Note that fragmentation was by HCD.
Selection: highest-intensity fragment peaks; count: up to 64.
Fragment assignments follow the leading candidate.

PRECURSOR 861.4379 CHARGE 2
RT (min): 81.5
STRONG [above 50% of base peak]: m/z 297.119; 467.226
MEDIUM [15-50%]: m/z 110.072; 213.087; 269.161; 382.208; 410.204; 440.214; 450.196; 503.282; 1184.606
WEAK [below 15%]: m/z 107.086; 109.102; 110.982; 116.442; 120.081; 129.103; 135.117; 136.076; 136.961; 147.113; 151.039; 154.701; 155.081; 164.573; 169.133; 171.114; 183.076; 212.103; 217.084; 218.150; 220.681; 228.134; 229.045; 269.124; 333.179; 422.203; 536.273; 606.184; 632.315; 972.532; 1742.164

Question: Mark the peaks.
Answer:
| m/z | ion |
|---|---|
| 147.113 | y1 +K |
| 218.150 | y2 +A |
| 333.179 | y3 +D |
| 503.282 | y5 +GL |
| 632.315 | y6 +E |
| 972.532 | y9 +INI |
| 1184.606 | y11 +PD |
| 183.076 | b2 +[-17.0265]-QA |
| 297.119 | b3 +N |
| 410.204 | b4 +L |
| 467.226 | b5 +G |
| 129.103 | y1-H2O |
| 450.196 | b5-NH3 |
| 155.081 | a2 |
| 269.124 | a3 |
| 382.208 | a4 |
| 171.114 | int(LG) |
| 213.087 | int(PD) |
| 228.134 | int(NL) |
| 440.214 | int(PDIN) |

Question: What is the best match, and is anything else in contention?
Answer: [-17.0265]-QANLGAPDINIEGLDAK
Confidence: 99%

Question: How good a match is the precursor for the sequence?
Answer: The deviation from the calculated m/z of 861.4389 is -1.1 ppm.

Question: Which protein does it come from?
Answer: Neuroblast differentiation-associated protein AHNAK (AHNAK, Q09666), residues 5165 to 5181.

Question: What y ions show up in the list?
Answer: y1, y2, y3, y5, y6, y9 and y11.

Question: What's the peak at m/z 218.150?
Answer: m/z 218.150 is y2: the last 2 residues (AK), charge 1+.